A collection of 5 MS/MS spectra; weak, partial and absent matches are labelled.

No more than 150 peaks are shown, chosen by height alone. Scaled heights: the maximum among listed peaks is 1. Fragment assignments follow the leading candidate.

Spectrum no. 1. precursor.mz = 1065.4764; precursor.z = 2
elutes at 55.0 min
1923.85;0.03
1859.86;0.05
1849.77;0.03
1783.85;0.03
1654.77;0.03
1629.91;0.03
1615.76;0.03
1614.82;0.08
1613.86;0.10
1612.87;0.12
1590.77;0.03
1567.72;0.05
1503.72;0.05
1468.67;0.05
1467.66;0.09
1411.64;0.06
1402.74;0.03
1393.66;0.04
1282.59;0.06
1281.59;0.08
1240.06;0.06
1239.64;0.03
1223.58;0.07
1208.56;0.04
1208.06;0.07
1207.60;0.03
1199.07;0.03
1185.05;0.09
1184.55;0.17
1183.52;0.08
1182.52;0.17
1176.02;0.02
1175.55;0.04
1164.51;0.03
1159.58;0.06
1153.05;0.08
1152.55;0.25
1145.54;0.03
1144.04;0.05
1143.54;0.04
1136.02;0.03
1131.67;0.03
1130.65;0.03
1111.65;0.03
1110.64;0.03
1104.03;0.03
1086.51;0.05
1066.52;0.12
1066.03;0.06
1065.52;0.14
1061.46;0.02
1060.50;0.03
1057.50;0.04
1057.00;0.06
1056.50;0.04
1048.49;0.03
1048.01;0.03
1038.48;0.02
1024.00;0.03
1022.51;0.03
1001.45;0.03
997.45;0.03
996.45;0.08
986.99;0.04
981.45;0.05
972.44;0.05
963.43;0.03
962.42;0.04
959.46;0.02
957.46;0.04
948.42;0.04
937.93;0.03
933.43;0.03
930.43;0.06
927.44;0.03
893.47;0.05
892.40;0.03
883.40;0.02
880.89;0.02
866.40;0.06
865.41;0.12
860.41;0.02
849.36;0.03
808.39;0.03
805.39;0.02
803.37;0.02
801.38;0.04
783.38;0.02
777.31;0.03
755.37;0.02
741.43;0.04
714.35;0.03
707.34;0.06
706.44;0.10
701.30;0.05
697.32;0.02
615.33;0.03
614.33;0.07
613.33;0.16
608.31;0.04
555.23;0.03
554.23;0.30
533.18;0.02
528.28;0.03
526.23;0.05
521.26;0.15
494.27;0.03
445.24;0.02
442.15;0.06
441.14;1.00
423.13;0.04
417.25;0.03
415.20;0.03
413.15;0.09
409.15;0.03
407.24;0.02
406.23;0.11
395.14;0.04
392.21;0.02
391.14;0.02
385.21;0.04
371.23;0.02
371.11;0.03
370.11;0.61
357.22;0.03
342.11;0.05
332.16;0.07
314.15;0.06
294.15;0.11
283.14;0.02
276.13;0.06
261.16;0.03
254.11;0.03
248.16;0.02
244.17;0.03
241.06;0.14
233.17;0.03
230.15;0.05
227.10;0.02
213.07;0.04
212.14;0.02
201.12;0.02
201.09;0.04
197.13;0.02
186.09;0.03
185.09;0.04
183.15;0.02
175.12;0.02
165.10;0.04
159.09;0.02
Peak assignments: 248.16 (y2), 406.23 (y4), 521.26 (y5), 707.34 (y6), 808.39 (y7), 865.41 (y8), 996.45 (y9), 1182.52 (y10), 1281.59 (y11), 1467.66 (y13), 849.36 (b8), 948.42 (b9), 230.15 (y2-18), 1164.51 (y10-18), 930.43 (b9-18), 159.09 (imm(W)), 407.24 (y4 13C), 866.40 (y8 13C), 997.45 (y9 13C), 1183.52 (y10 13C), 1282.59 (y11 13C), 1468.67 (y13 13C)
Leading candidate: LGQGC(cam)FGEVWMGTWN(deam)GTTK
Probability: 0.90
Modified residues: carbamidomethylation on C5 and deamidation on N15
Cleavages seen: 10 of 18
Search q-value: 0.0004
Measured neutral mass: 2128.938 Da

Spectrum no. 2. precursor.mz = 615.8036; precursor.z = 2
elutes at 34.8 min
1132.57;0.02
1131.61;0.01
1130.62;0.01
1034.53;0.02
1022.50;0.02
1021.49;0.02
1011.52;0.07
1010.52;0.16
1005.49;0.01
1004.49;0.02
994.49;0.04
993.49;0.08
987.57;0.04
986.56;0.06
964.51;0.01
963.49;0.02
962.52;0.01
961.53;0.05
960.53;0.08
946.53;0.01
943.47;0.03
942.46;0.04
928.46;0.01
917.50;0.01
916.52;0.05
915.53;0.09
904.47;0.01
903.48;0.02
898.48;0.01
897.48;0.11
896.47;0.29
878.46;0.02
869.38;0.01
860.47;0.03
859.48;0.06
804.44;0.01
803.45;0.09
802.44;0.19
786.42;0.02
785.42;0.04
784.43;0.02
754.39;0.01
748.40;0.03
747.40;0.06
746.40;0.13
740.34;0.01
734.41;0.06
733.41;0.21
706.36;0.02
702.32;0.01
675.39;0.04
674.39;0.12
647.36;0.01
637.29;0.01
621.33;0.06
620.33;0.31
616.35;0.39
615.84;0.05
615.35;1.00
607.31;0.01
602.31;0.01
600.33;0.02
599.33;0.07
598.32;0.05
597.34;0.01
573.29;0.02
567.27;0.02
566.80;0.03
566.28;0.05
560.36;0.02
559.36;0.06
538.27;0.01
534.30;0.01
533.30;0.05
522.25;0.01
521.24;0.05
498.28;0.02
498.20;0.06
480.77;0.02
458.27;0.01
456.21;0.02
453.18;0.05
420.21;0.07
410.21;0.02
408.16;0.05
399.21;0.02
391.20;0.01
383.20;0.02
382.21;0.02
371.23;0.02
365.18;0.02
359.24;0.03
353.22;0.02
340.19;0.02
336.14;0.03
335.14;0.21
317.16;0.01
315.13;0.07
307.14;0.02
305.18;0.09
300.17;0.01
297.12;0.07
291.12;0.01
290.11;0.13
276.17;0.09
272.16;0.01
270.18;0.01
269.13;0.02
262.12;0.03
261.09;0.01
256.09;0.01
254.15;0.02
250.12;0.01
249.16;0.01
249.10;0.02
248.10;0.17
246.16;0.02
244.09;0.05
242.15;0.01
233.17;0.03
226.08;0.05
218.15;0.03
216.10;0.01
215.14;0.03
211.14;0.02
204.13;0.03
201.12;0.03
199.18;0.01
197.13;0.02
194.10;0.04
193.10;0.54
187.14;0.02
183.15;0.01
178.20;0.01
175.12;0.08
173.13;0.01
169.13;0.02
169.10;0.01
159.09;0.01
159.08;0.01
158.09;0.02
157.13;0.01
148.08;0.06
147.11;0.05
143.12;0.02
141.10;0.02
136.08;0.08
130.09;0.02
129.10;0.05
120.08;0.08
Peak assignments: 147.11 (y1), 218.15 (y2), 305.18 (y3), 420.21 (y4), 533.30 (y5), 620.33 (y6), 733.41 (y7), 896.47 (y8), 1010.52 (y9), 335.14 (b2), 498.20 (b3), 129.10 (y1-18), 130.09 (y1-17), 201.12 (y2-17), 602.31 (y6-18), 878.46 (y8-18), 993.49 (y9-17), 193.10 (a1), 307.14 (a2), 159.08 (internal-SA), 391.20 (internal-NYL), 136.08 (imm(Y)), 194.10 (a1 13C), 336.14 (b2 13C), 534.30 (y5 13C), 621.33 (y6 13C), 734.41 (y7 13C), 897.48 (y8 13C), 898.48 (y8 13C2), 994.49 (y9-17 13C), 1011.52 (y9 13C)
Leading candidate: (cam)-YNYLSLDSAK
Probability: 0.85
Modified residues: carbamidomethylation on the N-terminus
Cleavages seen: 9 of 9
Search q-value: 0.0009
Measured neutral mass: 1229.593 Da

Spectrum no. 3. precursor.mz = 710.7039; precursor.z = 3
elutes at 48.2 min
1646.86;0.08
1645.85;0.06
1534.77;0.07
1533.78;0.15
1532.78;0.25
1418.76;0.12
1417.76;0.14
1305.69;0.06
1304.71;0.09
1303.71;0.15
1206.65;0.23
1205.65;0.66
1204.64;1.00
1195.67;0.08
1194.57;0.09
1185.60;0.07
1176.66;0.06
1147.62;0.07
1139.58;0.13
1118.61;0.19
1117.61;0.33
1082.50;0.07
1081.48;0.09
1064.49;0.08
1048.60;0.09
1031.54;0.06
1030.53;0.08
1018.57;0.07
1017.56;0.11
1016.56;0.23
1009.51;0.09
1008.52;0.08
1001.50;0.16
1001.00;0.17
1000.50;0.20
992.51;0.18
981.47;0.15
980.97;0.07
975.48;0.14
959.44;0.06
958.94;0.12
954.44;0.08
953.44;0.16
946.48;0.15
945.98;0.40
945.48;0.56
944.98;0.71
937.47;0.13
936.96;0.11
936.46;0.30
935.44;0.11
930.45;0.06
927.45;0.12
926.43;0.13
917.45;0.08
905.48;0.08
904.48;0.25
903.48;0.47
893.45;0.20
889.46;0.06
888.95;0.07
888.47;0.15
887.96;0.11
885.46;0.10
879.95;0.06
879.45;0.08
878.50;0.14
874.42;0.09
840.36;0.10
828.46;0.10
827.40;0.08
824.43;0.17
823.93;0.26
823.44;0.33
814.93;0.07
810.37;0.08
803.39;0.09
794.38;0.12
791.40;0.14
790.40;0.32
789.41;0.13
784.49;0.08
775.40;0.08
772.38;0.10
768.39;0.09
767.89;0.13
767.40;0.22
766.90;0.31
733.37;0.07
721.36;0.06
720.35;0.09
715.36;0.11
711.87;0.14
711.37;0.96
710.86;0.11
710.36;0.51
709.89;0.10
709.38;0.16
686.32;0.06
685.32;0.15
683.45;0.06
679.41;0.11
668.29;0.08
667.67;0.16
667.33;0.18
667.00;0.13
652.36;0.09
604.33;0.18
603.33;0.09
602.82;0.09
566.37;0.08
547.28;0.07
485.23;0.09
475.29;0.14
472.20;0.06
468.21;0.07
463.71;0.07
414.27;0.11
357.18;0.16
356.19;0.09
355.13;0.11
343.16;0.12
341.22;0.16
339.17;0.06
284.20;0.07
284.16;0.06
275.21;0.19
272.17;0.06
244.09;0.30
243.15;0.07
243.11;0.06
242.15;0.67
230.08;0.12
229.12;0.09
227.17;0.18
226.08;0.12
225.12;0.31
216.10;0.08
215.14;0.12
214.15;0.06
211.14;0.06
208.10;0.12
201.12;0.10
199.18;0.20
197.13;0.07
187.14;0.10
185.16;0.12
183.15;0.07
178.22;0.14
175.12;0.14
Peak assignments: 275.21 (y2), 475.29 (y4), 604.33 (y5), 790.40 (y6), 903.48 (y7), 1016.56 (y8), 1117.61 (y9), 1204.64 (y10), 602.82 (y10^2+), 1303.71 (y11), 652.36 (y11^2+), 1417.76 (y12), 1532.78 (y13), 766.90 (y13^2+), 1645.85 (y14), 823.44 (y14^2+), 887.96 (y15^2+), 944.98 (y16^2+), 242.15 (b2), 356.19 (b3), 485.23 (b4), 827.40 (b7), 992.51 (b17^2+), 772.38 (y6-18), 885.46 (y7-18), 814.93 (y14-17^2+), 879.45 (y15-17^2+), 936.46 (y16-17^2+), 1000.50 (y17-17^2+), 225.12 (b2-17), 339.17 (b3-17), 468.21 (b4-17), 810.37 (b7-17), 214.15 (a2), 187.14 (internal-TL-28), 197.13 (internal-TL-18), 199.18 (internal-LL-28), 201.12 (internal-LD-28), 215.14 (internal-TL), 216.10 (internal-NE-28), 226.08 (internal-NE-18), 227.17 (internal-LL), 229.12 (internal-LD), 230.08 (internal-DN), 243.11 (internal-QN), 244.09 (internal-NE), 343.16 (internal-LDN), 357.18 (internal-NEL), 472.20 (internal-NELD), 243.15 (b2 13C), 603.33 (y10^2+ 13C), 767.40 (y13^2+ 13C), 767.89 (y13^2+ 13C2), 791.40 (y6 13C), 823.93 (y14^2+ 13C), 824.43 (y14^2+ 13C2), 879.95 (y15-17^2+ 13C), 888.47 (y15^2+ 13C), 904.48 (y7 13C), 905.48 (y7 13C2), 936.96 (y16-17^2+ 13C), 937.47 (y16-17^2+ 13C2), 945.48 (y16^2+ 13C), 945.98 (y16^2+ 13C2), 946.48 (y16^2+ 13C3), 1001.00 (y17-17^2+ 13C), 1001.50 (y17-17^2+ 13C2), 1017.56 (y8 13C), 1018.57 (y8 13C2), 1118.61 (y9 13C), 1205.65 (y10 13C), 1206.65 (y10 13C2), 1304.71 (y11 13C), 1418.76 (y12 13C), 1533.78 (y13 13C), 1646.86 (y14 13C)
Leading candidate: LQNELDNVSTLLE(cam)EAEKK
Probability: 0.70
Measured neutral mass: 2129.090 Da

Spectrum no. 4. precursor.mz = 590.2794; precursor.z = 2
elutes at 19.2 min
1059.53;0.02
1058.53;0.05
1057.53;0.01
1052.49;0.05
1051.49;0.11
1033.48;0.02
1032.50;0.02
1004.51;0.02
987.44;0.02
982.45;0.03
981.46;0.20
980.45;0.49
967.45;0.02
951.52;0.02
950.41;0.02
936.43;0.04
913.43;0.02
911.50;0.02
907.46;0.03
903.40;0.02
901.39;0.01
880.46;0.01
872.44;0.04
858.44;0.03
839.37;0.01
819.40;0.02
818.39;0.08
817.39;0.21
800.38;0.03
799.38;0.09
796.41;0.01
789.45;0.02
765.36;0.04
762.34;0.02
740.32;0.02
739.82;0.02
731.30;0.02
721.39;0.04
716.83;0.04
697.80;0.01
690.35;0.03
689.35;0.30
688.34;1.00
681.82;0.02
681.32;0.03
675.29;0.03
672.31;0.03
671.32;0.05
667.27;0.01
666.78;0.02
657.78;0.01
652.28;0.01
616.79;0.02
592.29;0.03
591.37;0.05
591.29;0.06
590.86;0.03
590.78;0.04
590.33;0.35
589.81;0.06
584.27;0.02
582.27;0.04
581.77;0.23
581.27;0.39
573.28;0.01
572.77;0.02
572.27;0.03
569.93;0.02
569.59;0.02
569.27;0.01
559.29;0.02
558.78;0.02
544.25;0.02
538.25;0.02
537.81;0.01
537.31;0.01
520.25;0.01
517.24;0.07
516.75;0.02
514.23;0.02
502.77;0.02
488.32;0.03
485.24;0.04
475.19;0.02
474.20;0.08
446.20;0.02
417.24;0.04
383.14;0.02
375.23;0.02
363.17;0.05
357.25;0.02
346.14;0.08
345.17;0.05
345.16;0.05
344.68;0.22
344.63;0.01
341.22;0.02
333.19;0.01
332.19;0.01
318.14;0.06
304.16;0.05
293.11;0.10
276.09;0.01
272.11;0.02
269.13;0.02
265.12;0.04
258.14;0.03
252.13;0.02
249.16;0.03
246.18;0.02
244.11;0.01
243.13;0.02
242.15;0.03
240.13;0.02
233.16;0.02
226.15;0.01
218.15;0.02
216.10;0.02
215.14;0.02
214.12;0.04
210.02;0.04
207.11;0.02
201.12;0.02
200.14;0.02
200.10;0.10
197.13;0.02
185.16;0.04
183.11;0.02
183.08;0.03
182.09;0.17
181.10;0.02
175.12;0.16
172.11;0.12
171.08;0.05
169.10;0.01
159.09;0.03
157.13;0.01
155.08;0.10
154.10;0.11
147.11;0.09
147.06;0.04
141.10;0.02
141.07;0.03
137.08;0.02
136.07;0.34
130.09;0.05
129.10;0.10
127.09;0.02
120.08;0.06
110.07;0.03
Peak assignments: 175.12 (y1), 304.16 (y2), 417.24 (y3), 688.34 (y5), 344.68 (y5^2+), 817.39 (y6), 980.45 (y7), 1051.49 (y8), 200.10 (b2), 363.17 (b3), 671.32 (y5-17), 799.38 (y6-18), 1033.48 (y8-18), 517.24 (y8-18^2+), 182.09 (b2-18), 183.08 (b2-17), 346.14 (b3-17), 474.20 (b4-18), 172.11 (a2), 581.27 (parent-18^2+), 215.14 (internal-LE-28), 243.13 (internal-LE), 244.11 (internal-PC(pam)-28), 265.12 (internal-YE-28), 272.11 (internal-PC(pam)), 293.11 (internal-YE), 514.23 (internal-EPC(pam)L), 136.07 (imm(Y)), 137.08 (imm(Y) 13C), 581.77 (parent-18^2+ 13C), 582.27 (parent-18^2+ 13C2), 689.35 (y5 13C), 690.35 (y5 13C2), 800.38 (y6-18 13C), 818.39 (y6 13C), 819.40 (y6 13C2), 981.46 (y7 13C), 982.45 (y7 13C2)
Leading candidate: QAYEPC(pam)LER
Probability: 0.75
Measured neutral mass: 1178.544 Da

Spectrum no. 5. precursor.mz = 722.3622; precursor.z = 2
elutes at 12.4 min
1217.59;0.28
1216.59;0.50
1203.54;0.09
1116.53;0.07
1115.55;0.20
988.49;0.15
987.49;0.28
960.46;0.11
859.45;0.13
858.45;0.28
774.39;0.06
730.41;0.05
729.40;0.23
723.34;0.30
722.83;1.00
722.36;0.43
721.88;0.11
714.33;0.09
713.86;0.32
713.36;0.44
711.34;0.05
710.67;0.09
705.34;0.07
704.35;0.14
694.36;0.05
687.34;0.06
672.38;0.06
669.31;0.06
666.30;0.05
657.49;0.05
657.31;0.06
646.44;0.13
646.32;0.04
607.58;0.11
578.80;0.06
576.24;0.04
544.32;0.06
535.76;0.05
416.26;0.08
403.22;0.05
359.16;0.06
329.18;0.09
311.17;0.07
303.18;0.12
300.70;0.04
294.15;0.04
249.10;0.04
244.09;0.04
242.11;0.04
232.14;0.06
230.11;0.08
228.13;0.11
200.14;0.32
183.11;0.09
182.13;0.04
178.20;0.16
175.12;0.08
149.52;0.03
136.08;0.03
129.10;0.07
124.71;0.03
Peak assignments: nothing assigned
Leading candidate: none found
Measured neutral mass: 1442.710 Da

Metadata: Sample origin: Homo sapiens. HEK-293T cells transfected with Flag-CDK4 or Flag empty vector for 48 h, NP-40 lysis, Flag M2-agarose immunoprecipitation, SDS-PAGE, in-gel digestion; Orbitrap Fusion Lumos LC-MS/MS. The sample: strain: HEK-293T; material: cells; genotype: Flag empty vector; treatment: anti-Flag immunoprecipitation; time: 48 h after transfection; extract: Flag M2-agarose pull-down, SDS-PAGE. Digestion of the proteins employed trypsin. Peptides were fragmented with HCD and the spectra were recorded on Orbitrap Fusion Lumos.